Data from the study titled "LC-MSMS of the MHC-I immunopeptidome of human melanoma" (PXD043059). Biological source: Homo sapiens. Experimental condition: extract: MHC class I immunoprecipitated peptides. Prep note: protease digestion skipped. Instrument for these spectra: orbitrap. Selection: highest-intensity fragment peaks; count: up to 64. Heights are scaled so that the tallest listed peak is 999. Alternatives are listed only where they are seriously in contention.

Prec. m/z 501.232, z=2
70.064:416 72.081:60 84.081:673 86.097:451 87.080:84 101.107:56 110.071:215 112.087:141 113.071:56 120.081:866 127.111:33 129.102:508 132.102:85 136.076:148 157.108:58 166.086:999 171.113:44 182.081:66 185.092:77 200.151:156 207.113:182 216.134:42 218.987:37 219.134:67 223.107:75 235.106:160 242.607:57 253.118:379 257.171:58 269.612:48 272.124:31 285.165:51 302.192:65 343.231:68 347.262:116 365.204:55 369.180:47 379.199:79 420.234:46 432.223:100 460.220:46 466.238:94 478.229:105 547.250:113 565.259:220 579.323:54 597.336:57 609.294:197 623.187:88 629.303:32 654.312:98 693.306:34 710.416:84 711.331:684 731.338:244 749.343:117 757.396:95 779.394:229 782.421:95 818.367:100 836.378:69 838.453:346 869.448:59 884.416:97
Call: KSFDSPSSF
Confidence in the match: 0.99
Next best: nothing close
PTMs: none | Elemental formula: C45H64N10O16 | Calculated mass: 1000.4502 Da | Explained intensity: 45% | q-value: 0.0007 | Source protein: Zinc finger protein 441 (ZNF441, Q8N8Z8) | Residues: 510-518 | Species: Homo sapiens
Interpreted peaks: y1 166.086, imm F 120.081, imm K-NH3 84.081, imm P 70.064, y2 253.118, b7-H2O 731.338, b5 565.259, y2-H2O 235.106, b7 749.343, b5-H2O 547.250, b4 478.229, b8-H2O 818.367, b8 836.378, a1 101.107, b4-H2O 460.220, b2 216.134, SPS internal 272.124